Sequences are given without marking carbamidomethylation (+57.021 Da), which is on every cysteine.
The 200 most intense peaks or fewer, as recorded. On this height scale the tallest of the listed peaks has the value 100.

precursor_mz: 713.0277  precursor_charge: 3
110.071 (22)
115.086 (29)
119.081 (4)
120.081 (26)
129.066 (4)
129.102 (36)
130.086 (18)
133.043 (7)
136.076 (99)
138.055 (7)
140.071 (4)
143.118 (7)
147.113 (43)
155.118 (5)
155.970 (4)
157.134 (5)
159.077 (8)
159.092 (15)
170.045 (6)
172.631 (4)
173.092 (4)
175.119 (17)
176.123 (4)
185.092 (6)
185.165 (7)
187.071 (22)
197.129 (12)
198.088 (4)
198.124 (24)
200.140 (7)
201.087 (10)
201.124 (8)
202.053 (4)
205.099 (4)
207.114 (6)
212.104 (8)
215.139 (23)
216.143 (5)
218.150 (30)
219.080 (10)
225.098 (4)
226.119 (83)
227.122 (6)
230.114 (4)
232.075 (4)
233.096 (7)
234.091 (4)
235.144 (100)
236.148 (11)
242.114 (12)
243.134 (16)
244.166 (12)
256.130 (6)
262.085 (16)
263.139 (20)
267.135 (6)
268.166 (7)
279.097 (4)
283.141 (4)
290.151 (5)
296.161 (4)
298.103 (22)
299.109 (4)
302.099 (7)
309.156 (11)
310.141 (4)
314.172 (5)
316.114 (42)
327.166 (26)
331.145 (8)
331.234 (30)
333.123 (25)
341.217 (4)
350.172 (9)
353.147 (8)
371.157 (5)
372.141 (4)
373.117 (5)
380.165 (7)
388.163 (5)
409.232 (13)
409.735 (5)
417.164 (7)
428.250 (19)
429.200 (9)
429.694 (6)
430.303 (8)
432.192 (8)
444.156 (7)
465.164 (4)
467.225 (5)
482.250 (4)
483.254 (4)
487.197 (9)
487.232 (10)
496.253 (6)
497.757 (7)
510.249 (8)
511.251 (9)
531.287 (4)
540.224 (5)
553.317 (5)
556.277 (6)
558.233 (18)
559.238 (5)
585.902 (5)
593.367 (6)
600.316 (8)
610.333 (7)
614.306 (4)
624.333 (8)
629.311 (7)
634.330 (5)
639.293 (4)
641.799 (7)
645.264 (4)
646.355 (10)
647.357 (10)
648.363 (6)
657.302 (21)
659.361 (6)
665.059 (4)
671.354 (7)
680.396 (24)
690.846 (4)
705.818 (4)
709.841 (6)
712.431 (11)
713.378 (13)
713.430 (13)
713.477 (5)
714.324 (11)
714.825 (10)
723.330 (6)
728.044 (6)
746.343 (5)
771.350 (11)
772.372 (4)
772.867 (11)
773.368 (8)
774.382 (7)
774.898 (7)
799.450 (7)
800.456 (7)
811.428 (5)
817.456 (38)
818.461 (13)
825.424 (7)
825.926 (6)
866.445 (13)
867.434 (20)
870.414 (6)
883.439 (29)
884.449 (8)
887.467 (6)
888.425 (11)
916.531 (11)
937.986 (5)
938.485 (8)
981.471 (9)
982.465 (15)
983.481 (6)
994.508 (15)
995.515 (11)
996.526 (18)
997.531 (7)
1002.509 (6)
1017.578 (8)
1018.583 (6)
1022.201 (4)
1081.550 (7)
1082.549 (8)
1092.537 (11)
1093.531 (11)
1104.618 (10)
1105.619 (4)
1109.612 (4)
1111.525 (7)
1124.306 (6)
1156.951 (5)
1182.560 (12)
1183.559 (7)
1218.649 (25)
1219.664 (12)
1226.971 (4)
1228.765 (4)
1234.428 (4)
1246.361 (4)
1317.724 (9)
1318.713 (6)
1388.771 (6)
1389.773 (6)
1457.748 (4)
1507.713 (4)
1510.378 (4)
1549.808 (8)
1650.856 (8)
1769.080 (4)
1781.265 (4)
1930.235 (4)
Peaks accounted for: 147.113 y1 | 218.150 y2 | 331.234 y3 | 430.303 y4 | 593.367 y5 | 680.396 y6 | 817.456 y7 | 409.232 y7^2 | 916.531 y8 | 1017.578 y9 | 1104.618 y10 | 1218.649 y11 | 1317.724 y12 | 659.361 y12^2 | 1388.771 y13 | 774.898 y14^2 | 825.424 y15^2 | 937.986 y17^2 | 263.139 b2 | 772.867 b14^2 | 129.102 y1-18 | 130.086 y1-17 | 200.140 y2-18 | 201.124 y2-17 | 799.450 y7-18 | 235.144 a2 | 309.156 internal-PQT-18 | 327.166 internal-PQT | 331.145 internal-CAV | 333.123 internal-TCA | 350.172 internal-SYV | 388.163 internal-HSY | 432.192 internal-TCAV | 487.197 internal-PQTC | 487.232 internal-VHSY | 558.233 internal-PQTCA | 657.302 internal-PQTCAV | 110.071 imm. H | 133.043 imm. C(cam) | 136.076 imm. Y | 236.148 a2 isotope | 409.735 y7^2 isotope | 559.238 internal-PQTCA isotope | 773.368 b14^2 isotope | 800.456 y7-18 isotope | 818.461 y7 isotope | 825.926 y15^2 isotope | 938.485 y17^2 isotope | 1018.583 y9 isotope | 1105.619 y10 isotope | 1389.773 y13 isotope
Interpretation: YVPQTCAVNSTVHSYVLAK 0.99
Modifications: only the fixed ones | Cleavages seen: 16 of 18 | Protein: Cadherin-20 (CDH20, Q9HBT6) | Species: Homo sapiens | Residues whose order the peaks leave open: Y1-V2, P3-Q4

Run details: Source species: Homo sapiens. Conditions of this sample: clinical group: histologically normal; time: adult; material: frontal cortex; extract: basic reversed-phase peptide fractionation; method: basic reversed-phase fractionation, LTQ Orbitrap Elite; fraction: 14. The proteins underwent trypsin digestion. Peptides were fragmented with HCD.